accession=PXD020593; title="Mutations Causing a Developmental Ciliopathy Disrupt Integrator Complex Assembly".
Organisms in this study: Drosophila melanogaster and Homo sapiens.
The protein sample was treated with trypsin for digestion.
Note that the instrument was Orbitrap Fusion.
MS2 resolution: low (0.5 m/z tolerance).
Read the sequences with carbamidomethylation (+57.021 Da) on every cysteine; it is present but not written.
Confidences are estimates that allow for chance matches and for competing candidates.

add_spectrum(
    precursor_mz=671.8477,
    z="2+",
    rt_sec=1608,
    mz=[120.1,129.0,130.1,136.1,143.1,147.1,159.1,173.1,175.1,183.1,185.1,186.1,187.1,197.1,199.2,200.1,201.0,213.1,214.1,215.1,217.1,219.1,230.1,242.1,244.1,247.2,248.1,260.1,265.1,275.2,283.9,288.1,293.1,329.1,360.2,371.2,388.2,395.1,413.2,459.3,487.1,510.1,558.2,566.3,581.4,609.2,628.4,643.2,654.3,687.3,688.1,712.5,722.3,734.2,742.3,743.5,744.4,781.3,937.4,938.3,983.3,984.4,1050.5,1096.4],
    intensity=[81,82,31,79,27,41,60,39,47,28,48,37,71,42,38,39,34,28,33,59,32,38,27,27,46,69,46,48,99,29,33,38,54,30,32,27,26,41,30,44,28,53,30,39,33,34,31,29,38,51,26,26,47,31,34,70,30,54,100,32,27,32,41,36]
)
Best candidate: EYISQLVFDTK (99%)
Modifications: none; Precursor mass error: -0.6 ppm; Backbone bonds with an ion: 7 of 10; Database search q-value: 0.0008; Organism: Drosophila melanogaster; Neutral mass: 1341.681 Da; Residues the ladder does not order: E1-Y2, S4-Q5, F8-D9
Fragment matches: Imm-F (120.1); y1-H2O (129.0); Imm-Y (136.1); y1 (147.1); y2-H2O (230.1); y2 (248.1); a2 (265.1); b2-H2O (275.2); b2 (293.1); b3-H2O (388.2); y4 (510.1); y5 (609.2); y6 (722.3); b6 (734.2); y8 (937.4); y8 isotope (938.3); y9 (1050.5)